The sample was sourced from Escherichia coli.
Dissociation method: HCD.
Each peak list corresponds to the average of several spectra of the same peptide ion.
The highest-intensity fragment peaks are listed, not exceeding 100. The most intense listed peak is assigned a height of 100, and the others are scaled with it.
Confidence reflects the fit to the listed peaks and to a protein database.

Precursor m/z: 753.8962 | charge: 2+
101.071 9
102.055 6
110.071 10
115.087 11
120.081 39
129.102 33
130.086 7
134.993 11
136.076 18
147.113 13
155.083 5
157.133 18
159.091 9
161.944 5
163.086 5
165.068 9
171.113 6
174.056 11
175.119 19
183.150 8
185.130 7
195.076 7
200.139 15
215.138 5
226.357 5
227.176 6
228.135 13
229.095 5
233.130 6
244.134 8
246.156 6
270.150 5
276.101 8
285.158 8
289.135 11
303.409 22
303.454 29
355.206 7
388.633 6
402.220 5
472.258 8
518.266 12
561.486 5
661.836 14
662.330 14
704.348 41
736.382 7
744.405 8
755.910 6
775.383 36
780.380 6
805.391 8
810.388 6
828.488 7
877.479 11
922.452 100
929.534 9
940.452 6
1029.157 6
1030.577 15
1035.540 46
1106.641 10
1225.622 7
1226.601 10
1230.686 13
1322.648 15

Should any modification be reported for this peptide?
Yes. Mods: oxidation to kynurenine on W4.

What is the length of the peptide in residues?
12 residues in total.

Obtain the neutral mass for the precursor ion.
In daltons, 1505.778, from (m/z − 1.00728) × 2.

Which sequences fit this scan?
#1 AIPW(kyn)IFAWTQNR: 0.99

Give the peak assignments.
101.071	Q immonium
120.081	F immonium
157.133	a2
159.091	W immonium
175.119	y1
185.130	b2
472.258	b4
518.266	y4
661.836	y10^2+
662.330	y10^2+ iso1
704.348	y5
775.383	y6
922.452	y7
1035.540	y8
1225.622	y9
1322.648	y10

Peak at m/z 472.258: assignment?
That's b4 at m/z 472.258, in other words the first 4 residues (AIPW), charge 1+.

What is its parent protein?
Phosphoenolpyruvate carboxylase (ppc, P00864), residues 714 to 725.